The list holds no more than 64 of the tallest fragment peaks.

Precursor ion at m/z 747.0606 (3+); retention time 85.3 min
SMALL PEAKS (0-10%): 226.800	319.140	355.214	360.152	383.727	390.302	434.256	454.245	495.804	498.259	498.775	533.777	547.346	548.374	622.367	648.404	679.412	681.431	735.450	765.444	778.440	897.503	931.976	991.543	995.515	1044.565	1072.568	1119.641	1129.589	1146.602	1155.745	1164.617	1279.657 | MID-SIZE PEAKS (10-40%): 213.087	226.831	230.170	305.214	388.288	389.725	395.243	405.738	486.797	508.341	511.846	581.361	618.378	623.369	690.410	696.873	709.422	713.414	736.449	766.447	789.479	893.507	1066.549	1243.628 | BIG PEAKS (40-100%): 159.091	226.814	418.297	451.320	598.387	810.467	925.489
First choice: [+304.2071]-IYQSEFGNWPDFK[+304.2071]
Estimated probability: 99%
Also possible: n/a
PTMs: a TMTpro tag on the N-terminus and a TMTpro tag on K13 | Precursor error: -0.3 ppm | Share of listed intensity explained: 53% | Cleavages seen: 11 of 12 | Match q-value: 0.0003 | Protein match: Putative lipoprotein (Bd0296, Q6MR05) | Protein positions: 1334-1346 | Taxon: Bdellovibrio bacteriovorus | Observed mass: 2238.160 Da | Residues whose order the peaks leave open: S4-E5
Annotation:
* 810.467 = y4
* 451.320 = y1
* 925.489 = b5
* 159.091 = immonium W
* 418.297 = b1
* 598.387 = y2
* 709.422 = b3
* 713.414 = y3
* 1243.628 = b8
* 581.361 = b2
* 405.738 = y4++
* 213.087 = internal PD
* 305.214 = whole tag
* 1072.568 = b6
* 778.440 = b4-H2O
* 319.140 = internal FGN
* 1129.589 = b7
* 498.775 = y5++
* 681.431 = a3
* 390.302 = a1
* 360.152 = internal PDF
* 897.503 = a5
* 1044.565 = a6

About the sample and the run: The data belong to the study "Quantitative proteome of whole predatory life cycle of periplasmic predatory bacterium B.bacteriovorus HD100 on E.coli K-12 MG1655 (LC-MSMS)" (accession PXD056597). Species of origin: Bdellovibrio bacteriovorus HD100. Digestion was done with trypsin. Tandem mass spectra were obtained on Orbitrap Fusion Lumos.